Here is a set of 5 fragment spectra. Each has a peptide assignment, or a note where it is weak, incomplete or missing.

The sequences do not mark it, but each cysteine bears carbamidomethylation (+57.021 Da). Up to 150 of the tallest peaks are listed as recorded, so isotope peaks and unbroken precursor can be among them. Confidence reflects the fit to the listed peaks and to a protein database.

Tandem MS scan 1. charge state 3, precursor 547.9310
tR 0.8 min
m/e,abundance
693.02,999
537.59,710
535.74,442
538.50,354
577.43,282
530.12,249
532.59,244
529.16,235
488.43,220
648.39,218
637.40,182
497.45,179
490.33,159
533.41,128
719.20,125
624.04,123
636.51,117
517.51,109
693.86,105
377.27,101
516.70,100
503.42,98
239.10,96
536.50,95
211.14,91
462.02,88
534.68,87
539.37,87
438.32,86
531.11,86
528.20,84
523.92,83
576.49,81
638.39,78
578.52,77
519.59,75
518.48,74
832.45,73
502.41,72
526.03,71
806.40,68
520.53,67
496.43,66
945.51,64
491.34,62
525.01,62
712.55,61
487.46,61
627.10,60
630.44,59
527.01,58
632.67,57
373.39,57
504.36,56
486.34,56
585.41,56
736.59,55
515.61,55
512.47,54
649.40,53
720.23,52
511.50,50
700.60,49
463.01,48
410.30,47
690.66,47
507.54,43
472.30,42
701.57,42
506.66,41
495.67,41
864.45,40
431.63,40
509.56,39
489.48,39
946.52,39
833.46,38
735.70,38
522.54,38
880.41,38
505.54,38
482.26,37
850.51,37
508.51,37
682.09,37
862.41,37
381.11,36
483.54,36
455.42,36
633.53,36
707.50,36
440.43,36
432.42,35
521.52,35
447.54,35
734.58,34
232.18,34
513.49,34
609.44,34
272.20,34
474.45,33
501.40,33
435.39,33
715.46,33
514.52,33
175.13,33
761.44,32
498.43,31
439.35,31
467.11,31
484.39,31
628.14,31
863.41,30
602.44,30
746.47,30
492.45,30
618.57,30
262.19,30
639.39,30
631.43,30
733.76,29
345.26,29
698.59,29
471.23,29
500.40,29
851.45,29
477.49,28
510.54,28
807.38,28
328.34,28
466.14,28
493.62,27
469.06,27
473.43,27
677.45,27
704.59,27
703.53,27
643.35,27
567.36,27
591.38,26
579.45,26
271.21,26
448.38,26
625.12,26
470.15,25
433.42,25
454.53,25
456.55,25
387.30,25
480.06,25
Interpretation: METTQTSTIASIDSR via the M+1 peak
Posterior probability: 0.90
Runners-up: none
Theoretical neutral mass: 1639.7723 Da
Backbone bonds with an ion: 7 of 14
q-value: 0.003
Fragment assignments: 577.43 -> y5, 488.43 -> b9-H2O++, 648.39 -> y6, 497.45 -> b9++, 490.33 -> y4, 624.04 -> b12-H2O++, 377.27 -> y3, 523.92 -> b10-H2O++, 576.49 -> b11++, 578.52 -> y5 M+1, 491.34 -> y4 M+1, 649.40 -> y6 M+1, 880.41 -> b8, 262.19 -> y2, 591.38 -> b5

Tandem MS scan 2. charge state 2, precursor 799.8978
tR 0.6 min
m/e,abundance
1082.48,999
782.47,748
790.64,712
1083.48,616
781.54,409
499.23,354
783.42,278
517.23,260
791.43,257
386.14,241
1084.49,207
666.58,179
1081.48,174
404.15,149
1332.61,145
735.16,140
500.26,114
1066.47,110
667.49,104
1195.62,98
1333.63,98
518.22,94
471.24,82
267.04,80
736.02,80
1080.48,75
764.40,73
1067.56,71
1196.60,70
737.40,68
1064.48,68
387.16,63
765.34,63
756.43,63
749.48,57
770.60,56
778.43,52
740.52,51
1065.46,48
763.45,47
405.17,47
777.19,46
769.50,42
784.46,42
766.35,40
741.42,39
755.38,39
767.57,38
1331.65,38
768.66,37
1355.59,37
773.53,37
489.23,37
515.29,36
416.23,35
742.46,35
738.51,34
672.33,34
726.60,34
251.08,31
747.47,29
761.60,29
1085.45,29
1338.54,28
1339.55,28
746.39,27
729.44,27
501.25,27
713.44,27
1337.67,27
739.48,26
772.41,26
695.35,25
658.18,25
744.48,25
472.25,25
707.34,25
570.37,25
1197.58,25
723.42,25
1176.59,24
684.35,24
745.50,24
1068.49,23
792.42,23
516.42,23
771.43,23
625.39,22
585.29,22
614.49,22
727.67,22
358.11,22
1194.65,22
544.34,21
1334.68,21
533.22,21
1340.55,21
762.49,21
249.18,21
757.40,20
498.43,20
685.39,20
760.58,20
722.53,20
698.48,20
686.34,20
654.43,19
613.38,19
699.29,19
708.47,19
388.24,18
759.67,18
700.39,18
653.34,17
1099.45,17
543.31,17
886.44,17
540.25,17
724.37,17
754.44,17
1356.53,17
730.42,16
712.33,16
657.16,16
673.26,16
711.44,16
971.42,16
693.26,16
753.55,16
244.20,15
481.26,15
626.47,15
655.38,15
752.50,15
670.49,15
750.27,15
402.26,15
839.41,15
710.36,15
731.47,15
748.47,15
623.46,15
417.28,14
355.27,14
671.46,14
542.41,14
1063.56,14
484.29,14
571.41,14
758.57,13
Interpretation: EHHIP[Oxidation]VYYTAQPK
Posterior probability: 0.40
Runners-up: none
Fragment assignments: 1082.48 -> y9, 790.64 -> parent-H2O++, 1083.48 -> y9 M+1, 499.23 -> b4-H2O, 517.23 -> b4, 386.14 -> b3-H2O, 404.15 -> b3, 1332.61 -> y11, 500.26 -> b4-H2O M+1, 1195.62 -> y10, 1333.63 -> y11 M+1, 518.22 -> b4 M+1, 267.04 -> b2, 1196.60 -> y10 M+1, 1064.48 -> y9-H2O, 387.16 -> b3-H2O M+1, 405.17 -> b3 M+1, 1355.59 -> b11, 489.23 -> a4, 1338.54 -> b11-NH3, 1339.55 -> b11-NH3 M+1, 729.44 -> b6, 1337.67 -> b11-H2O, 707.34 -> y6, 544.34 -> y5, 1356.53 -> b11 M+1, 730.42 -> b6 M+1

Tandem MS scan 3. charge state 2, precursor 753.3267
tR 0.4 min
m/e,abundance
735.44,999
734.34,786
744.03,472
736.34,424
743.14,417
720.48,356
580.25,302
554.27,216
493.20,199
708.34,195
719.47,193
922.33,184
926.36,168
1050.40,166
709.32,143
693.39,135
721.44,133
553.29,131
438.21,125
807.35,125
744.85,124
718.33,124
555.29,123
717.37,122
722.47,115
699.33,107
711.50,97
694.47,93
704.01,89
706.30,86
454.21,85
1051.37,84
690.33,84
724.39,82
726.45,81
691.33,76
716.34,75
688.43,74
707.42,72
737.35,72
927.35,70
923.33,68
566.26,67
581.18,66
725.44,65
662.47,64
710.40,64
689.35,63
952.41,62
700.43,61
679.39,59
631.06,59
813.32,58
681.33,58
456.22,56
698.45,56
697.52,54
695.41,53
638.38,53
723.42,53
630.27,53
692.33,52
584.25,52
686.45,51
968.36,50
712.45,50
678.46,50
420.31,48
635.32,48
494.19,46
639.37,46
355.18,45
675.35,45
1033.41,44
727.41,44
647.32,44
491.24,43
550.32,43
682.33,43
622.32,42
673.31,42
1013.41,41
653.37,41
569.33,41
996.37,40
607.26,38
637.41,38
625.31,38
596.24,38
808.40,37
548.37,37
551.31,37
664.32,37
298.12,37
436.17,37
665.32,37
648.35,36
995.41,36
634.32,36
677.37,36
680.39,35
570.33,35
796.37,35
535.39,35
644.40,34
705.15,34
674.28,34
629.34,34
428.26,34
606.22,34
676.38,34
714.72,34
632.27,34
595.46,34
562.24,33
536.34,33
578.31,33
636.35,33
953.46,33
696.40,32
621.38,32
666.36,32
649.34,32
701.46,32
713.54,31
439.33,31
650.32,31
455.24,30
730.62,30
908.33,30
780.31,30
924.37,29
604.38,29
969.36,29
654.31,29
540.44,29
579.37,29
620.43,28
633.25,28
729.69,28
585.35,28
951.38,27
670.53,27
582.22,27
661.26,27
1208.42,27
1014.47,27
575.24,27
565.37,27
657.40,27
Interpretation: [Delta:H(2)C(2)]-VGDGTQDNLSGCEK
Posterior probability: 0.85
Runners-up: none
Theoretical neutral mass: 1504.6464 Da
Backbone bonds with an ion: 9 of 13
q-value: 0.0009
Fragment assignments: 744.03 -> parent-H2O++, 580.25 -> y5, 493.20 -> y4, 922.33 -> y8, 926.36 -> b9, 1050.40 -> y9, 693.39 -> y6, 438.21 -> b5-H2O, 807.35 -> y7, 699.33 -> b7, 1051.37 -> y9 M+1, 927.35 -> b9 M+1, 923.33 -> y8 M+1, 566.26 -> b6-H2O, 581.18 -> y5 M+1, 700.43 -> b7 M+1, 813.32 -> b8, 456.22 -> b5, 584.25 -> b6, 494.19 -> y4 M+1, 355.18 -> b4, 1013.41 -> b10, 996.37 -> b10-NH3, 808.40 -> y7 M+1, 298.12 -> b3, 436.17 -> y3, 995.41 -> b10-H2O, 562.24 -> y5-H2O, 439.33 -> b5-H2O M+1, 1014.47 -> b10 M+1

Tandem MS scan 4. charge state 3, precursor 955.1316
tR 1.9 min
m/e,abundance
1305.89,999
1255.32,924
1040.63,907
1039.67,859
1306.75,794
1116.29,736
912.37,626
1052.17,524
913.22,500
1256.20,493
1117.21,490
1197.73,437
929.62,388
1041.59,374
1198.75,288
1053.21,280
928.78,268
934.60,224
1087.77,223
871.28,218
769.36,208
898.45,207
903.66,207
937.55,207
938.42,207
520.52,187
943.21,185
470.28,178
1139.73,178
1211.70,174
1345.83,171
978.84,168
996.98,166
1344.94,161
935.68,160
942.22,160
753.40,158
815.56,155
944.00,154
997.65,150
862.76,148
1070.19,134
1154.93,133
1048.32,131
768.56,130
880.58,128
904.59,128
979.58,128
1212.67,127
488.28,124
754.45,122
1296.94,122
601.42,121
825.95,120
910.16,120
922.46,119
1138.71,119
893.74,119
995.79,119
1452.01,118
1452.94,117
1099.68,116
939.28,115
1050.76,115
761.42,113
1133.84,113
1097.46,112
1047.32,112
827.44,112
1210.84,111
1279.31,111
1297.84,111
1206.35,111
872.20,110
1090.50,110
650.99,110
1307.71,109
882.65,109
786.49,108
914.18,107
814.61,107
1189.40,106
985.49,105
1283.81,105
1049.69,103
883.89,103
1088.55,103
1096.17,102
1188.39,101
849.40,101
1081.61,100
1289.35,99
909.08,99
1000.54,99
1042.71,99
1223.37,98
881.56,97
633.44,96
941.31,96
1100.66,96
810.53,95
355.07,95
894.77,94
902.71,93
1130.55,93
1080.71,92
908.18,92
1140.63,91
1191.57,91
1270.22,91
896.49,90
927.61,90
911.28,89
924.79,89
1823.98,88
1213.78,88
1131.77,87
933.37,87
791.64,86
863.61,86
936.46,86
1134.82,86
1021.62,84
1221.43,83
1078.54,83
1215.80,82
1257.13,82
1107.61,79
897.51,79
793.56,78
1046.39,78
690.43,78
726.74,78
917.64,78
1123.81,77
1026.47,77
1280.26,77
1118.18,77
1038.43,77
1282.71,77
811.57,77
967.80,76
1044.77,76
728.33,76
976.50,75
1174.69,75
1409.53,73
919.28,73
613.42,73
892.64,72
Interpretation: [Delta:H(2)C(2)]-NLTDYGAFVDLGGVDGLLHITDM[Oxidation]AWK
Posterior probability: 0.50
Runners-up: [Delta:H(2)C(2)]-NLTDYGAFVDLGGVDGLLHITDMAW[Oxidation]K - 0.20
Too few site-determining ions to place the modification firmly.
Fragment assignments, taking the likeliest candidate: 1305.89 -> y24++, 1255.32 -> y23++, 1116.29 -> y21++, 1052.17 -> y19++, 1197.73 -> y22++, 1087.77 -> y20++, 470.28 -> b4, 978.84 -> y18++, 880.58 -> y7, 1099.68 -> b21++, 761.42 -> b7, 786.49 -> y14++, 355.07 -> b3, 1130.55 -> y9, 690.43 -> b6, 1282.71 -> y11-H2O

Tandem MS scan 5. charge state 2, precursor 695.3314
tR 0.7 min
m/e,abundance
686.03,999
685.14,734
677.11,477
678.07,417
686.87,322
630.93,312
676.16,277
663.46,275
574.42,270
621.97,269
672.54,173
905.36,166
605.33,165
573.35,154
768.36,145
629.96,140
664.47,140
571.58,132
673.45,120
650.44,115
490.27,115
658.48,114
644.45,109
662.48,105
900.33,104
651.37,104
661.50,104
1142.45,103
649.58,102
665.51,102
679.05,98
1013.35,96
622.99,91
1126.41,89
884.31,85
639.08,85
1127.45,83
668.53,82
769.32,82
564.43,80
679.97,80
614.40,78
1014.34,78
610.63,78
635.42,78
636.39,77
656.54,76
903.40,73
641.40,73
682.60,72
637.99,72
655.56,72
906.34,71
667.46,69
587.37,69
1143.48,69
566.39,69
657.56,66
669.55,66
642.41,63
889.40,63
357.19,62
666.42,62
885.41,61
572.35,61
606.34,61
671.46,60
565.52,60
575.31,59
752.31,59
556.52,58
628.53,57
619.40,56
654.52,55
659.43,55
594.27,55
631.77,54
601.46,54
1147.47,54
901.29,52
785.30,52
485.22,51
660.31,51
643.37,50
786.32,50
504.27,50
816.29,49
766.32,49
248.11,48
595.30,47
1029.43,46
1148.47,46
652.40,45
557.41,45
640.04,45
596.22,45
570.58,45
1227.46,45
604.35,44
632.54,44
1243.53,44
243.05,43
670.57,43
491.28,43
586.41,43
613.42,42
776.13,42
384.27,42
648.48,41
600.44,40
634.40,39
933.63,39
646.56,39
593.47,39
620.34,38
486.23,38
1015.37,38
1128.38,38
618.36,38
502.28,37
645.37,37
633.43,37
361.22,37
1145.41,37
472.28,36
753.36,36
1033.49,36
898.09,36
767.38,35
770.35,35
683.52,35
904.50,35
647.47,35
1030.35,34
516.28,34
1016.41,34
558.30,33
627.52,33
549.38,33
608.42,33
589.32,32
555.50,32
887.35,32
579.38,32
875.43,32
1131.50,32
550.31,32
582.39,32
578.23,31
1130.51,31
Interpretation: LENQH[Oxidation]FDEITK
Posterior probability: 0.80
Runners-up: none
Fragment assignments: 686.03 -> parent-H2O++, 574.42 -> y9++, 905.36 -> y7, 605.33 -> y5, 768.36 -> b6-NH3, 490.27 -> y4, 900.33 -> b7, 1142.45 -> b9, 639.08 -> y10++, 769.32 -> b6-NH3 M+1, 906.34 -> y7 M+1, 1143.48 -> b9 M+1, 357.19 -> b3, 606.34 -> y5 M+1, 752.31 -> y6, 1147.47 -> y9, 901.29 -> b7 M+1, 785.30 -> b6, 485.22 -> b4, 248.11 -> y2, 1029.43 -> b8, 1148.47 -> y9 M+1, 1243.53 -> b10, 243.05 -> b2, 491.28 -> y4 M+1, 361.22 -> y3, 753.36 -> y6 M+1, 1033.49 -> y8, 1030.35 -> b8 M+1, 887.35 -> y7-H2O

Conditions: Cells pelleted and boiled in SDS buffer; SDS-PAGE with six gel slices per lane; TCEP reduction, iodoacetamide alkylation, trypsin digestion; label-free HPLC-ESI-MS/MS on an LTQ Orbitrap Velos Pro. Digestion protease: trypsin. Acquired on LTQ Orbitrap Velos. Fragment masses are of low resolution, good to about 0.5 m/z.